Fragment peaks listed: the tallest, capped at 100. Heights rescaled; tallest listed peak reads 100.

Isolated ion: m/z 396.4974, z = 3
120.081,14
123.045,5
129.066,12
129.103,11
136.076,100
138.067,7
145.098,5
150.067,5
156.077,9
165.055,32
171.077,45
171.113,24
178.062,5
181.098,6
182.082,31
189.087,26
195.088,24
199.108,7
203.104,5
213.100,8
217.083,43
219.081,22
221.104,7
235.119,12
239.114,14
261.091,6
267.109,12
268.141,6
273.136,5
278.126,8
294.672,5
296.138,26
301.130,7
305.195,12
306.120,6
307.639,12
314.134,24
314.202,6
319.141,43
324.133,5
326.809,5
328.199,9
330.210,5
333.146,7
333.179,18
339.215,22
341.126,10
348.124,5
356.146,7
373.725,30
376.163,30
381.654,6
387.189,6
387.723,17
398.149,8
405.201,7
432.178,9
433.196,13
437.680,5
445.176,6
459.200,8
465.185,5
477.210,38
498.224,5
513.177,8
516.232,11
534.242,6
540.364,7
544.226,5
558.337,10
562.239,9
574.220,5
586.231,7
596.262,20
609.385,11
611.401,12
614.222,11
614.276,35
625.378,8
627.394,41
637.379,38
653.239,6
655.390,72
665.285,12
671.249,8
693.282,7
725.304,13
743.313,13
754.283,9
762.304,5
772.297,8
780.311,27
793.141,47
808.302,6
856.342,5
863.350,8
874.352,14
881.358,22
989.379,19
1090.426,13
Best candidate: PTDMEHTGHY
Confidence: 0.99
Mods: none
Formula: C50H70N14O18S
Calculated monoisotopic mass: 1186.4713 Da
Precursor mass error: -0.8 ppm
Bond coverage: 9 of 9
Source protein: Protein EVI2A (EVI2A, P22794)
Location: 2-11
Protein's organism: Homo sapiens
Ions assigned:
136.076: imm. Y
319.141: y(2)
477.210: y(4)
614.276: y(5)
182.082: y(1)
376.163: y(3)
296.138: internal HTG
314.134: b(3)
171.113: a(2)
596.262: y(5)-H2O
989.379: y(8)
874.352: y(7)
743.313: y(6)
725.304: y(6)-H2O
433.196: internal HTGH
1090.426: y(9)
307.639: y(5)++
459.200: y(4)-H2O
278.126: internal HTG-H2O
398.149: internal MEH
513.177: internal DMEH
199.108: b(2)
301.130: y(2)-H2O
356.146: b(6)++
445.176: b(4)
181.098: b(2)-H2O
574.220: b(5)
856.342: y(7)-H2O
348.124: internal TDM
437.680: y(7)++

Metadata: Sample origin: Homo sapiens. Sample conditions: material: lung tumor tissue; clinical group: non-small cell lung carcinoma; extract: MHC class I immunoprecipitation (W6/32), eluted peptides. Digestion: none; peptides measured without protease treatment. Tandem mass spectra were obtained on orbitrap.